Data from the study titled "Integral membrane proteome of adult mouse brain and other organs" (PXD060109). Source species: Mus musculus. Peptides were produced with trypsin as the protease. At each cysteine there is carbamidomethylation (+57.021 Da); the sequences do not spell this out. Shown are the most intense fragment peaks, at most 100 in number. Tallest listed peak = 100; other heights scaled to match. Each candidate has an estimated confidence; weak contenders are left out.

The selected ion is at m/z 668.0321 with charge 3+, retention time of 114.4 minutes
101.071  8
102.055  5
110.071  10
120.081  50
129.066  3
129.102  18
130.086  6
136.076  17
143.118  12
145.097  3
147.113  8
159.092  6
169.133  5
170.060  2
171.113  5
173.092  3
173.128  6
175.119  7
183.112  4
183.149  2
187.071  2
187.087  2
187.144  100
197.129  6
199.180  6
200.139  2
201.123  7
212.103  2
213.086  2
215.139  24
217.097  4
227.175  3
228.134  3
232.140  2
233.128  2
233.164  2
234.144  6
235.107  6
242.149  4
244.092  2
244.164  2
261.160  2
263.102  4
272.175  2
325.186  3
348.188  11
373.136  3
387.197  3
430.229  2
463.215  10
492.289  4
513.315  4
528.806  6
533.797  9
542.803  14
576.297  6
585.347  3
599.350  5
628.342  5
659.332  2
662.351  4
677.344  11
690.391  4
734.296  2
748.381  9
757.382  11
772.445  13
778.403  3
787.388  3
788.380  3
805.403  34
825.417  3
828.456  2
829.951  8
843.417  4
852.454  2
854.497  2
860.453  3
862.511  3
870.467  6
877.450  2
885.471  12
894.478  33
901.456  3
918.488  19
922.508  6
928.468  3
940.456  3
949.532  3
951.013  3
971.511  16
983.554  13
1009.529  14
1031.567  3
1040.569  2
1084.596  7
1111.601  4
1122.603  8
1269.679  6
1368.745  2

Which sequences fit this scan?
1. TIEDLRDKILGATIDNSK	almost certain

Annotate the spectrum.
int GA-CO = 101.071; imm E = 102.055; int GA = 129.066; y(1)-H2O = 129.102; y(1)-NH3 = 130.086; int LG-CO = 143.118; int AT-CO = 145.097; y(1) = 147.113; int LG = 171.113; int AT = 173.092; a(2) = 187.144; b(2)-H2O = 197.129; int IL-CO = 199.180; b(2) = 215.139; int IL = 227.175; y(2) = 234.144; int LGA = 242.149; y(3) = 348.188; y(4) = 463.215; int LRDK = 513.315; b(9)-H2O++ = 533.797; b(9)++ = 542.803; y(5) = 576.297; b(10)++ = 599.350; y(6)-H2O = 659.332; prec-NH3+++ = 662.351; y(6) = 677.344; y(7) = 748.381; y(14)++ = 772.445; y(8)-H2O = 787.388; y(8)-NH3 = 788.380; y(8) = 805.403; b(7)-H2O = 825.417; y(15)++ = 829.951; b(7) = 843.417; y(16)-H2O++ = 885.471; y(16)++ = 894.478; y(9)-NH3 = 901.456; y(9) = 918.488; y(17)++ = 951.013; b(8) = 971.511; y(10) = 1031.567; b(9) = 1084.596
Likely also present: FDGGEEVFLSGEFNSLKK, charge 3, m/z 668.33; its peaks: b(2) = 263.102; b(7) = 734.296; y(9) = 1009.529; y(11) = 1269.679; y(12) = 1368.745